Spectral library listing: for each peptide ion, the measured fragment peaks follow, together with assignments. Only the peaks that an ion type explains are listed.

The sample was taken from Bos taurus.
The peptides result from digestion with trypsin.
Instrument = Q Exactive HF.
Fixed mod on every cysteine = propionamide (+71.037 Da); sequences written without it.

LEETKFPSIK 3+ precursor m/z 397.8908
	84.045,10% "immonium E-H2O"
	84.081,18% "immonium K-NH3"
	86.097,100% "immonium L/I"
	102.055,13% "immonium E"
	120.081,49% "immonium F"
	129.102,21% "y1-H2O"
	130.086,9% "y1-NH3"
	147.113,16% "y1"
	173.128,6% "int. SI-CO"
	185.092,3% "int. PS"
	201.123,4% "int. SI"
	215.139,9% "a2"
	222.643,3% "y4++"
	230.149,3% "int. TK"
	243.132,5% "b2"
	260.197,3% "y2"
	347.227,3% "y3"
	402.244,4% "y7-NH3++"
	444.284,9% "y4"
	466.262,3% "y8-H2O++"
	530.784,5% "y9-H2O++"
	591.351,4% "y5"
	820.495,3% "y7"
Reliability: 0.99

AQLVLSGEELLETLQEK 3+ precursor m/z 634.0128
	147.113,30% "y1"
	173.129,19% "int. LS-CO"
	183.077,22% "b2-NH3"
	185.165,26% "int. LV-CO"
	187.144,11% "int. TL-CO"
	197.128,8% "int. TL-H2O"
	199.180,17% "int. LL-CO"
	200.103,74% "b2"
	201.123,16% "int. LS"
	213.160,23% "int. LV"
	215.139,20% "int. TL"
	227.175,12% "int. LL"
	240.097,8% "int. QE-H2O"
	242.150,19% "int. QL"
	243.134,21% "int. EL"
	258.108,10% "int. QE"
	258.144,15% "y2-H2O"
	259.092,10% "int. EE"
	274.103,10% "int. SGE"
	276.157,16% "y2"
	313.187,51% "b3"
	386.202,15% "y3-H2O"
	387.189,24% "y3-NH3"
	403.144,10% "int. SGEE"
	404.214,17% "y3"
	412.253,25% "b4"
	517.299,27% "y4"
	525.339,11% "b5"
	618.345,64% "y5"
	729.373,23% "y6-H2O"
	747.386,100% "y6"
	798.432,11% "b8"
	842.453,11% "y7-H2O"
	860.473,70% "y7"
	910.462,9% "b9-NH3"
	927.476,35% "b9"
	973.547,16% "y8"
	1040.569,11% "b10"
	1102.602,8% "y9"
	1375.685,11% "y12"
Reliability: 0.99

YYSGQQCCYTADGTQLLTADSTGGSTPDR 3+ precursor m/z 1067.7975
	273.122,10% "y2-NH3"
	299.140,16% "a2"
	387.199,46% "y3"
	414.160,7% "b3"
	488.246,24% "y4"
	575.274,8% "y5"
	632.298,17% "y6"
	689.324,48% "y7"
	727.306,15% "b6"
	790.362,24% "y8"
	877.401,36% "y9"
	884.314,7% "b7-NH3"
	901.351,13% "b7"
	992.426,62% "y10"
	1063.468,56% "y11"
	1075.405,13% "b8"
	1146.494,9% "y12-H2O"
	1164.508,100% "y12"
	1238.458,21% "b9"
	1259.593,11% "y13-H2O"
	1277.598,60% "y13"
	1339.500,10% "b10"
	1390.678,21% "y14"
Reliability: 0.99